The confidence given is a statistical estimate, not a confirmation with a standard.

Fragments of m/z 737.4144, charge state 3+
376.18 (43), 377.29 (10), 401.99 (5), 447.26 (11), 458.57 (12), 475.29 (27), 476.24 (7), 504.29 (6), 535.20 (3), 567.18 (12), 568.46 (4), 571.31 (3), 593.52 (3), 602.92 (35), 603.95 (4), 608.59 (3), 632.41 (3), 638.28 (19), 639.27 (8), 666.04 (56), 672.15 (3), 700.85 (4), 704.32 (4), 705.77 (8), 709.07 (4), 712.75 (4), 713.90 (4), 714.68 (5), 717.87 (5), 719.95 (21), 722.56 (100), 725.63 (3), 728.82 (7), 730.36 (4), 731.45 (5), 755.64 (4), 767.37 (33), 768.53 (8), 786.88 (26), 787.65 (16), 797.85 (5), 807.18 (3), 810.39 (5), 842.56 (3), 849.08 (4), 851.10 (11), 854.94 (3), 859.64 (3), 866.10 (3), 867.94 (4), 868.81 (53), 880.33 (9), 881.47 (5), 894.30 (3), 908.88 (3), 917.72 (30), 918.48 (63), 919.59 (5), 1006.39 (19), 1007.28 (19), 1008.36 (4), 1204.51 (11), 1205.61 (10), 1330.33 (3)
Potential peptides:
#1 [+229.1629]-FEINC[+57.0215]IPNLIEYVK[+229.1629] (99%)
Formula: C97[13C]8H166N20[15N]2O27S; Mass error: -0.4 ppm; Intensity explained: 68%; Cleavages seen: 7 of 13; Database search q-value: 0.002; From protein: Protein virilizer homolog (Virma, A2AIV2); Location: 902-915; Measured neutral mass: 2209.221 Da; Residues whose order the peaks leave open: F1-C5, P7-L9
Peaks accounted for: 376.18 = y1; 377.29 = y1 isotope; 447.26 = b5++; 475.29 = y2; 476.24 = y2 isotope; 602.92 = y8++; 638.28 = y3; 639.27 = y3 isotope; 666.04 = b9++; 722.56 = b10++; 730.36 = y10-H2O++; 767.37 = y4; 768.53 = y4 isotope; 786.88 = b11++; 868.81 = b12++; 880.33 = y5; 881.47 = y5 isotope; 918.48 = b13++; 1006.39 = b6; 1204.51 = y8; 1205.61 = y8 isotope

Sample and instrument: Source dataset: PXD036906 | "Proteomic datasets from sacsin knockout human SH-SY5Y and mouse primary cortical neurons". The origin of the sample is Mus musculus. Cleavage enzyme: trypsin. The fragments were produced by CID. Fragments were measured at unit resolution, so match them within 0.5 m/z.